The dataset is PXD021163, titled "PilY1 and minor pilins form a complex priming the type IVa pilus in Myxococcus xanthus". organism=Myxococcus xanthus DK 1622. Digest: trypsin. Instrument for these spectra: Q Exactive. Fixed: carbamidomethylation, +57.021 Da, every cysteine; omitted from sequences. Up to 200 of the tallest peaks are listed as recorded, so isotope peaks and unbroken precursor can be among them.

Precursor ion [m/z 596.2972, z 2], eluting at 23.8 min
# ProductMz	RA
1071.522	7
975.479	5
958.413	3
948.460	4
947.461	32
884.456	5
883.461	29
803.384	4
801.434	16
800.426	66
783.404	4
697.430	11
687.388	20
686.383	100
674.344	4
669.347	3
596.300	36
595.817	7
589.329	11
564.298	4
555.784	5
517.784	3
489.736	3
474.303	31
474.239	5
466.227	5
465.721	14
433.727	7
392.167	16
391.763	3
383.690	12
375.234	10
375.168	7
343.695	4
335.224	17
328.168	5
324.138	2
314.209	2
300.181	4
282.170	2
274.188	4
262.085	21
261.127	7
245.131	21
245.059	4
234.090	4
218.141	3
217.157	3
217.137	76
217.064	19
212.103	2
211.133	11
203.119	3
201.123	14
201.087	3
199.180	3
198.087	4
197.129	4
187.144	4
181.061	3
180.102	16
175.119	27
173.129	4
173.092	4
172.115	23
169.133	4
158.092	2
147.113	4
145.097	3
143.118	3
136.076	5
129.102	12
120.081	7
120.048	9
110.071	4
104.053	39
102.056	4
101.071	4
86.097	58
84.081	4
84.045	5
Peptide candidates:
  MLM[Oxidation]NPDVTVR [99%]
Theoretical neutral mass: 1190.5788 Da
Mass error: +0.9 ppm
Bond coverage: 8 of 9
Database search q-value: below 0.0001
Neutral mass: 1190.580 Da
Peaks accounted for: 686.383 -> y6; 217.137 -> a2; 800.426 -> y7; 86.097 -> immonium L/I; 104.053 -> immonium M; 596.300 -> parent++; 947.461 -> y8; 474.303 -> y4; 883.461 -> y8-CH4SO; 175.119 -> y1; 262.085 -> int. M[Oxidation]N; 245.131 -> b2; 687.388 -> y6 13C; 801.434 -> y7 13C; 392.167 -> b3; 465.721 -> y8-NH3++; 201.123 -> int. VT; 589.329 -> y5; 375.234 -> y3; 261.127 -> int. LM[Oxidation]; 375.168 -> int. LM[Oxidation]N; 474.239 -> y8++; 466.227 -> y8-NH3++ 13C; 328.168 -> b3-CH4SO; 783.404 -> y7-NH3; 564.298 -> parent-CH4SO++; 274.188 -> y2; 173.129 -> int. VT-CO; 234.090 -> int. M[Oxidation]N-CO; 948.460 -> y8 13C; 343.695 -> y6++; 218.141 -> a2 13C; 158.092 -> y1-NH3; 212.103 -> int. NP